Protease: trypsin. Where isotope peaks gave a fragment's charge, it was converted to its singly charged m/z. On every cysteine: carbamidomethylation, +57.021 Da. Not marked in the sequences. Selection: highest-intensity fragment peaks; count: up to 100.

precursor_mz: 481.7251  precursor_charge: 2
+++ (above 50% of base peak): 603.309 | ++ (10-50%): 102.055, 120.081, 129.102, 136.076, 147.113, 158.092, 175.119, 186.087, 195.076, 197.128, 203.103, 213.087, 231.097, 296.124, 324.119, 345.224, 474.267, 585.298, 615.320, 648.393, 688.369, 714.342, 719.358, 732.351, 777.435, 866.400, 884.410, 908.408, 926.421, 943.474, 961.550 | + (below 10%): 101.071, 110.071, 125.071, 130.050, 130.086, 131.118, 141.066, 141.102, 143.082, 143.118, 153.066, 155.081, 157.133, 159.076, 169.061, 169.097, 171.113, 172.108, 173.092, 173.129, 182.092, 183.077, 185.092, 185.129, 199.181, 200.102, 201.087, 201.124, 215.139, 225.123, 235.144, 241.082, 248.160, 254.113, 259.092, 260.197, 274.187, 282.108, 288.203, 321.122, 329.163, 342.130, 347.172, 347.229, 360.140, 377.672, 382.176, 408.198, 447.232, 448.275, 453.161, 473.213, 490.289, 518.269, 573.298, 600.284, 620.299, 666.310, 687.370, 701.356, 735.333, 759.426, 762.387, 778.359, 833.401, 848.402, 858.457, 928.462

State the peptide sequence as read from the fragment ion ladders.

The precursor at m/z 481.7251 with charge 2+ has a neutral mass of 961.436 Da.

y series, C-terminal residue first, counted from water plus a proton (19.018):
y1 175.119: +156.101 = R
y2 274.187: +99.068 = V
y3 345.224: +71.037 = A
y4 474.267: +129.043 = E
y5 603.309: +129.042 = E
y6 732.351: +129.042 = E
y7 833.401: +101.050 = T
Last y -> MH+ (whole peptide): 129.04 = perhaps E

b series, read from the N-terminus, starting from a proton (1.007):
b1 130.050: +129.043 = perhaps E
b2 231.097: +101.047 = T
b3 360.140: +129.043 = E

Sequence with mass gaps: <129.043>TEEEAVR.

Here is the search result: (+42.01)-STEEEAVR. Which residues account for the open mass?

129.043 Da is (+42.01)-S, whose residues add up to 129.043.
Its calculated mass is 961.435 Da, and the precursor gives 961.436.

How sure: very high
Annotation:
102.055 a1
130.050 b1
158.092 y1-NH3
175.119 y1
203.103 a2
213.087 b2-H2O
231.097 b2
274.187 y2
342.130 b3-H2O
345.224 y3
360.140 b3
408.198 y7-H2O^2
473.213 p-NH3^2
474.267 y4
585.298 y5-H2O
603.309 y5
714.342 y6-H2O
732.351 y6
833.401 y7